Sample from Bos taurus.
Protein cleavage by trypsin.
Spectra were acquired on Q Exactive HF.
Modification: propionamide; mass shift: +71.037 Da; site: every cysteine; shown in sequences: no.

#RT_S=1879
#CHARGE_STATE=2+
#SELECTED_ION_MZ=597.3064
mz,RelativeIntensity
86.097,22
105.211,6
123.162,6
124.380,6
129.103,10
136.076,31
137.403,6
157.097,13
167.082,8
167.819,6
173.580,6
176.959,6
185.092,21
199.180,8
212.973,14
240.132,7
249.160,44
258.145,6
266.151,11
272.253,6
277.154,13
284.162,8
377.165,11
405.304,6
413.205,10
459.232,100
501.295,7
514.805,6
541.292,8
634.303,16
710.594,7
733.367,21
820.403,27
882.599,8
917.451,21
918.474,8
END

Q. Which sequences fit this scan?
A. LYPSVEKPSSS, almost certain, 99%

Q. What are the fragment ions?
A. 86.097: imm. L/I, 136.076: imm. Y, 157.097: internal PS-CO, 167.082: internal PS-H2O, 185.092: internal PS, 240.132: internal EK-H2O, 249.160: a2+, 258.145: internal EK, 266.151: internal PSV-H2O, 277.154: b2+, 284.162: internal PSV, 377.165: y4+, 413.205: internal PSVE, 459.232: y9++, 634.303: y6+, 733.367: y7+, 820.403: y8+, 917.451: y9+